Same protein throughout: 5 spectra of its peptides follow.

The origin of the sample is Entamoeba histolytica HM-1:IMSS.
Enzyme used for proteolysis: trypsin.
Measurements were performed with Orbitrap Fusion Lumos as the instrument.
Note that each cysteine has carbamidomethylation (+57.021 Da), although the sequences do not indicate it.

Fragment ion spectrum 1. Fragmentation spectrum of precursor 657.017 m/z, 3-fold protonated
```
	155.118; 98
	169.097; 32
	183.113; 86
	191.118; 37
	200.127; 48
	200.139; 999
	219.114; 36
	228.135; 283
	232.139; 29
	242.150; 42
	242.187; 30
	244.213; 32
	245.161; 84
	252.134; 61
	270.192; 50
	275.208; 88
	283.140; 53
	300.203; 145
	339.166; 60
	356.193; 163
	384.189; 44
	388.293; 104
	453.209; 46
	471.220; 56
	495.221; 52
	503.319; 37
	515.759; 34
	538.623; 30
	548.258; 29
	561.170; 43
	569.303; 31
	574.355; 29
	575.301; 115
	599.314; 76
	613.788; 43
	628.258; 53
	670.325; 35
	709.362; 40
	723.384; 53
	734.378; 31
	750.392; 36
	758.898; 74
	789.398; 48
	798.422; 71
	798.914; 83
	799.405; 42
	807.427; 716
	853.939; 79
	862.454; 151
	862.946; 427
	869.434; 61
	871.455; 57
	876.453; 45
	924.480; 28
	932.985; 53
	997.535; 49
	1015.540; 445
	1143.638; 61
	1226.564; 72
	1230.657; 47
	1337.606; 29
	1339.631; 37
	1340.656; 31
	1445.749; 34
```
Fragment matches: 275.208 -> y2, 388.293 -> y3, 503.319 -> y4, 574.355 -> y5, 1015.540 -> y9, 1143.638 -> y10, 1230.657 -> y11, 1445.749 -> y13, 723.384 -> y13(2+), 758.898 -> y14(2+), 807.427 -> y15(2+), 538.623 -> y15(3+), 871.455 -> y16(2+), 228.135 -> b2, 356.193 -> b3, 997.535 -> y9-H2O, 750.392 -> y14-NH3(2+), 798.422 -> y15-H2O(2+), 798.914 -> y15-NH3(2+), 862.454 -> y16-H2O(2+), 862.946 -> y16-NH3(2+), 339.166 -> b3-NH3, 200.139 -> a2, 169.097 -> int PA, 242.150 -> int IQ, 242.187 -> int LK, 283.140 -> int PAN, 384.189 -> int PANT, 471.220 -> int PANTS, 599.314 -> int PANTSK, 628.258 -> int PSEQAD
Possible identities:
#1 NIQPANTSKPSEQADLKK | 99%

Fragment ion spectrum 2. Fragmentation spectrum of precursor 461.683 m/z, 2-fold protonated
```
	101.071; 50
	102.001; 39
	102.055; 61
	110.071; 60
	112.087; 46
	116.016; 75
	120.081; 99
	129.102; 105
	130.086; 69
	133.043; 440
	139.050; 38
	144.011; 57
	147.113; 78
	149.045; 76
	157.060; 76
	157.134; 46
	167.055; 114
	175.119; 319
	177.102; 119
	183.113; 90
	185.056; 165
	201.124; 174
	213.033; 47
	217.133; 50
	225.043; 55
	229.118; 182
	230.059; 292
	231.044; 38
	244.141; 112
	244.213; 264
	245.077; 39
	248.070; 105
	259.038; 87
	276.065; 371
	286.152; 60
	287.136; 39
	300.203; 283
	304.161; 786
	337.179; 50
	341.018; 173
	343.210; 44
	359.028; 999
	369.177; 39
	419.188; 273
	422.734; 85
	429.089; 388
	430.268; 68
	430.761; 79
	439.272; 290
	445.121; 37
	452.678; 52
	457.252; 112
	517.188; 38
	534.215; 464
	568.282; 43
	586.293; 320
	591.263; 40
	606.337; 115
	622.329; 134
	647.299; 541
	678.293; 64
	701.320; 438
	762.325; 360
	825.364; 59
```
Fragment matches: 175.119 -> y1, 304.161 -> y2, 419.188 -> y3, 534.215 -> y4, 647.299 -> y5, 762.325 -> y6, 276.065 -> b2, 286.152 -> y2-H2O, 287.136 -> y2-NH3, 517.188 -> y4-NH3, 133.043 -> a1, 248.070 -> a2, 452.678 -> p-H2O(2+), 102.055 -> E immonium, 112.087 -> R-NH3 immonium
Possible identities:
#1 CDLDDER | 99%

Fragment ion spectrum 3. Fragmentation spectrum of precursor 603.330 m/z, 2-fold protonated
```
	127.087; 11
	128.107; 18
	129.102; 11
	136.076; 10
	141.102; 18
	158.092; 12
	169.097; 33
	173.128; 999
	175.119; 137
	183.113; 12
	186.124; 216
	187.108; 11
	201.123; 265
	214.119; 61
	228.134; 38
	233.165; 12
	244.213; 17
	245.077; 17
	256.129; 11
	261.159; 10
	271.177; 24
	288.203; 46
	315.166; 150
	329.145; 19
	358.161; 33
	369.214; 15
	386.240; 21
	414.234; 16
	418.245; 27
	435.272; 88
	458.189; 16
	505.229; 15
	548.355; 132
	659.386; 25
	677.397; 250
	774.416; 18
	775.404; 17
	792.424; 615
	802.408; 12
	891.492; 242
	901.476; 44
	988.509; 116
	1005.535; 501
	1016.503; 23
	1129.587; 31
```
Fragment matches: 175.119 -> y1, 288.203 -> y2, 435.272 -> y3, 548.355 -> y4, 677.397 -> y5, 792.424 -> y6, 891.492 -> y7, 1005.535 -> y8, 201.123 -> b2, 315.166 -> b3, 414.234 -> b4, 158.092 -> y1-NH3, 271.177 -> y2-NH3, 418.245 -> y3-NH3, 659.386 -> y5-H2O, 774.416 -> y6-H2O, 775.404 -> y6-NH3, 988.509 -> y8-NH3, 183.113 -> b2-H2O, 173.128 -> a2, 386.240 -> a4, 186.124 -> int NV-CO, 214.119 -> int NV, 228.134 -> int LN, 233.165 -> int LF-CO, 245.077 -> int DE, 261.159 -> int LF, 329.145 -> int NVD, 358.161 -> int DEL, 458.189 -> int NVDE, 505.229 -> int DELF
Possible identities:
#1 SLNVDELFIR | 99%

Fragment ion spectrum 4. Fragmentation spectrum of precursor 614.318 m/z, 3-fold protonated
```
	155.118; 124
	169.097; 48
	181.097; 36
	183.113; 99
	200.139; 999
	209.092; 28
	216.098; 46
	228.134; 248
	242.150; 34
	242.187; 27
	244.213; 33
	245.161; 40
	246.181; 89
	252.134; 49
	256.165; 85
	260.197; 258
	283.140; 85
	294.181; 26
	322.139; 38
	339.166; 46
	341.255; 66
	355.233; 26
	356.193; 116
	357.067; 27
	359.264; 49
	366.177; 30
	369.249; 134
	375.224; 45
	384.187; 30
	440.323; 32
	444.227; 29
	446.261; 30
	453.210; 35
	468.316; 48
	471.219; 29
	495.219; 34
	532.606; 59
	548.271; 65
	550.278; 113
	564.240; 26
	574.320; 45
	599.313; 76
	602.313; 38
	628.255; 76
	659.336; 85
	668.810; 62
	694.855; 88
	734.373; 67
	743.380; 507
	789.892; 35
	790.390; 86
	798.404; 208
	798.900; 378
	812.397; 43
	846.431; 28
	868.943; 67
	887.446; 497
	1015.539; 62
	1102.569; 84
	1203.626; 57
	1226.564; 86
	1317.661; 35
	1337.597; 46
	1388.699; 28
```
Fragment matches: 260.197 -> y2, 375.224 -> y3, 446.261 -> y4, 574.320 -> y5, 790.390 -> y7, 887.446 -> y8, 444.227 -> y8(2+), 1015.539 -> y9, 1102.569 -> y10, 1203.626 -> y11, 602.313 -> y11(2+), 1317.661 -> y12, 659.336 -> y12(2+), 1388.699 -> y13, 694.855 -> y13(2+), 743.380 -> y14(2+), 228.134 -> b2, 356.193 -> b3, 242.187 -> y2-H2O, 734.373 -> y14-H2O(2+), 798.404 -> y15-H2O(2+), 798.900 -> y15-NH3(2+), 339.166 -> b3-NH3, 200.139 -> a2, 169.097 -> int PA, 216.098 -> int NT, 242.150 -> int IQ, 283.140 -> int PAN, 384.187 -> int PANT, 471.219 -> int PANTS, 599.313 -> int PANTSK, 628.255 -> int PSEQAD
Possible identities:
#1 NIQPANTSKPSEQADLK | 99%

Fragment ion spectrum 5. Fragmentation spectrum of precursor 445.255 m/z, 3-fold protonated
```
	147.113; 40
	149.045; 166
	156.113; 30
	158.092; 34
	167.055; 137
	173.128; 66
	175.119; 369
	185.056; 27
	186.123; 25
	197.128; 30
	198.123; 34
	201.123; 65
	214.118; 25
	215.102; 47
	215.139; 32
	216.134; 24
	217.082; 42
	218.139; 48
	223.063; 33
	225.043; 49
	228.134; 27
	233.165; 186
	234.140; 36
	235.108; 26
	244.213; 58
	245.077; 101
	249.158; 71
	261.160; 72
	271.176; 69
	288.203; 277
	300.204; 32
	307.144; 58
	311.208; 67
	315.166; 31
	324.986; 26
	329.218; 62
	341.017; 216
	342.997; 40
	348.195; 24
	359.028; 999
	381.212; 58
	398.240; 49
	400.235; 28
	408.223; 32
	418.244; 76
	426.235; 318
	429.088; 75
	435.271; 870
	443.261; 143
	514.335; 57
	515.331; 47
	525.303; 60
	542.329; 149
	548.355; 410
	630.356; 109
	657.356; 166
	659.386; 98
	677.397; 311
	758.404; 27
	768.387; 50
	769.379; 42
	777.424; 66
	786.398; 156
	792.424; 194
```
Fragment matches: 175.119 -> y1, 288.203 -> y2, 435.271 -> y3, 218.139 -> y3(2+), 548.355 -> y4, 677.397 -> y5, 792.424 -> y6, 216.134 -> b2, 329.218 -> b3, 443.261 -> b4, 542.329 -> b5, 657.356 -> b6, 786.398 -> b7, 158.092 -> y1-NH3, 271.176 -> y2-NH3, 418.244 -> y3-NH3, 659.386 -> y5-H2O, 198.123 -> b2-H2O, 311.208 -> b3-H2O, 426.235 -> b4-NH3, 525.303 -> b5-NH3, 768.387 -> b7-H2O, 769.379 -> b7-NH3, 514.335 -> a5, 758.404 -> a7, 173.128 -> int SL-CO, 186.123 -> int NV-CO, 201.123 -> int SL, 214.118 -> int NV, 215.102 -> int VD, 217.082 -> int DE-CO, 228.134 -> int LN, 233.165 -> int LF-CO, 245.077 -> int DE, 261.160 -> int LF, 315.166 -> int SLN
Possible identities:
#1 KSLNVDELFIR | 99%

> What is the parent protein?
Rab family GTPase (EHI_108610, A0A8U0WPG2).

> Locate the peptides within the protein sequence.
CDLDDER (123-129), KSLNVDELFIR (154-164), SLNVDELFIR (155-164), NIQPANTSKPSEQADLK (172-188), NIQPANTSKPSEQADLKK (172-189).

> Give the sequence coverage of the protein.
18%, that is 36 of 205 residues.